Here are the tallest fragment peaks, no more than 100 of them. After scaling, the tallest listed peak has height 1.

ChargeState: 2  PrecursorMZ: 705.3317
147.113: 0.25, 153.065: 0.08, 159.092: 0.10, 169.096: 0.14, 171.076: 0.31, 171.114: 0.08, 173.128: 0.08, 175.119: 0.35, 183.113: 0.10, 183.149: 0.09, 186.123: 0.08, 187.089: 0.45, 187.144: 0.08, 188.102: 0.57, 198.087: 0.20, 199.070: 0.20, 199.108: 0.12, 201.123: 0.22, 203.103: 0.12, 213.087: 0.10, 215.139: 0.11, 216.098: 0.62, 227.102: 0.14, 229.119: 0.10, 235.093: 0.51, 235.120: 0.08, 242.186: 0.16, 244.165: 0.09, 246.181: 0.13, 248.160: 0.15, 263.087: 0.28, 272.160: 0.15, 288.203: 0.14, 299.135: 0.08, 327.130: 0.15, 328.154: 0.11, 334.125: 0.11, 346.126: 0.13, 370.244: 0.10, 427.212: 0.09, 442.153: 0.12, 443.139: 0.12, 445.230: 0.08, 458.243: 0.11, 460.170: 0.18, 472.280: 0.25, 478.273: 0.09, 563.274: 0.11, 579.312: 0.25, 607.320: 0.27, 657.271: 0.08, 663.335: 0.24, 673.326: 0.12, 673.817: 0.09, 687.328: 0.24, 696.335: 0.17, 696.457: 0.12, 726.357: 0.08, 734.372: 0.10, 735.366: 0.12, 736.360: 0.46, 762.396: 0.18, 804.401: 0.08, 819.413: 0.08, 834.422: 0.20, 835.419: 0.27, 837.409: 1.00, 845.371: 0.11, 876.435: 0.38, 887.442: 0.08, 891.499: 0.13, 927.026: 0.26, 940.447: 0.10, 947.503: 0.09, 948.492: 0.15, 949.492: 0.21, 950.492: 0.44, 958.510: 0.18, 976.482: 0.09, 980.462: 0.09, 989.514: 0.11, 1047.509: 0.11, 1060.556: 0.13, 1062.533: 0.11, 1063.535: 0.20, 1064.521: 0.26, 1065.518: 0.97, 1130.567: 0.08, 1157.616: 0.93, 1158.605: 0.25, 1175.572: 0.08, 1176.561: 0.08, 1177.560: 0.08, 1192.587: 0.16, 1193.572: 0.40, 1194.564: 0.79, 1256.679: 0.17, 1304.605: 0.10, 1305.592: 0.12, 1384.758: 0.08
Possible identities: {"NTEDLTEEW(+3.99)LR": 0.90}
PTMs: oxidation to kynurenine on W9; Elemental formula: C59H92N16O24; Bonds covered: 9 of 10; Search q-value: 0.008
Fragment matches: {"837.409": "y6", "1065.518": "y8", "1194.564": "y9", "216.098": "b2", "188.102": "a2", "736.360": "y5", "950.492": "y7", "175.119": "y1", "607.320": "y4", "198.087": "b2-H2O", "199.070": "b2-NH3", "460.170": "b4", "327.130": "b3-H2O", "288.203": "y2", "346.126": "internal TED", "443.139": "b4-NH3", "442.153": "b4-H2O", "1047.509": "y8-H2O", "159.092": "imm(W)", "478.273": "y3", "1177.560": "y9-H2O iso1", "1176.561": "y9-H2O", "657.271": "b6-NH3"}

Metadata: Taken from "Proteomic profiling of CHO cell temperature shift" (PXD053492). The sample under study is from Cricetulus griseus. Sample conditions: strain: CHO-K1 (monoclonal antibody producing); material: cells; medium: SFM-II; treatment: 37 °C (no shift). The digest was prepared with trypsin. The instrument in this experiment was Orbitrap Eclipse; ions were fragmented by HCD.